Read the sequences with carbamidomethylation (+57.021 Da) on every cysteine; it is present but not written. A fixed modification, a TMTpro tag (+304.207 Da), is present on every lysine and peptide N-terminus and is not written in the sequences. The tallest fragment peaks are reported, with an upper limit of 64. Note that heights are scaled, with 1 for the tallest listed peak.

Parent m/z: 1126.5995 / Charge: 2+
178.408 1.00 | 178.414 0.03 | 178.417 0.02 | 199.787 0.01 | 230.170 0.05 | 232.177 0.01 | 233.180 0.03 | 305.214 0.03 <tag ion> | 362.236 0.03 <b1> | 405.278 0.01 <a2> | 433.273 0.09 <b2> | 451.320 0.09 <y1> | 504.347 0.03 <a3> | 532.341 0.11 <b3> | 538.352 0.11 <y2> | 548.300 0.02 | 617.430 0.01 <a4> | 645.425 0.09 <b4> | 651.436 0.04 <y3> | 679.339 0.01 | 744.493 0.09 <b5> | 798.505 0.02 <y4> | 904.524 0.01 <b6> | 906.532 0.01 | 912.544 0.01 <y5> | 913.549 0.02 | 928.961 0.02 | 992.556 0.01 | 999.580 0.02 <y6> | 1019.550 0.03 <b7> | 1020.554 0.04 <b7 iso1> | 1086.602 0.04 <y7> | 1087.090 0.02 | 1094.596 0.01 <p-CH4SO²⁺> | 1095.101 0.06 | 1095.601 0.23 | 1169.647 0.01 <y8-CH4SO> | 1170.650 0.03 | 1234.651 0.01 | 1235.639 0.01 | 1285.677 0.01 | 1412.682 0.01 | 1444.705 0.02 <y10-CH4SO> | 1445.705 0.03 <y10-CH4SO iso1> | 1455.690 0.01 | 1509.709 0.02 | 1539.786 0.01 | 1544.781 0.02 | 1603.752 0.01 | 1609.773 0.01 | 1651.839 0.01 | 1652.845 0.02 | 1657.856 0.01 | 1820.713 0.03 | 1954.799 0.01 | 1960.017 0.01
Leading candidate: GAVLVCDM(ox)SSNFLSK, confident
Molecular formula: C85[13C]14H164N20[15N]4O30S2
Calculated monoisotopic mass: 2251.1838 Da
Share of listed intensity explained: 35%
Bonds covered: 14 of 14
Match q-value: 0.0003
From protein: Phosphoserine aminotransferase (PSAT1, Q9Y617)
Residues the ladder does not order: none

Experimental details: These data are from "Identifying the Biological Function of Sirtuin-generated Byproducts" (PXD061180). organism=Homo sapiens. Digestion of the proteins employed trypsin. Instrument: Orbitrap Fusion Lumos, HCD.